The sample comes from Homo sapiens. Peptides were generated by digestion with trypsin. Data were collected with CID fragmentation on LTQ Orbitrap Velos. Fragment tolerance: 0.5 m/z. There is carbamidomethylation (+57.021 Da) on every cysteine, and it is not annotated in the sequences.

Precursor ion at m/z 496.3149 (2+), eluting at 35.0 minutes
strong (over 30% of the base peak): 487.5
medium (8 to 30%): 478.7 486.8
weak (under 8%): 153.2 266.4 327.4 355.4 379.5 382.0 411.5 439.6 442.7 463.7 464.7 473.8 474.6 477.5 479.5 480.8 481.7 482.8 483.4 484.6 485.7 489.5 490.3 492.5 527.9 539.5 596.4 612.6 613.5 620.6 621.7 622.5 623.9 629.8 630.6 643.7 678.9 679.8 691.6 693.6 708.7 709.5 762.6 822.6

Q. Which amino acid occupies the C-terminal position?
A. Lysine (K)

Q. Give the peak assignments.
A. y2 266.4 | b4-NH3 355.4 | y3 379.5 | b5-NH3 483.4 | parent-H2O²⁺ 487.5 | b6-NH3 596.4 | y5 620.6 | y5+i 621.7 | y6 691.6 | b7-NH3 709.5 | y7 762.6 | b8-NH3 822.6

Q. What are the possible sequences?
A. QTAAQLILK[+6.0201] (prob. 99%)

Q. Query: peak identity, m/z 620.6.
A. For m/z 620.6, the assignment is y5: the last 5 residues (QLILK), charge 1+.

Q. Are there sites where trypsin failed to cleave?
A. No, none.

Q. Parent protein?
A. Core histone macro-H2A.1 (MACROH2A1, O75367), residues 321 to 329.

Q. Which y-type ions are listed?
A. y2, y3, y5, y6 and y7.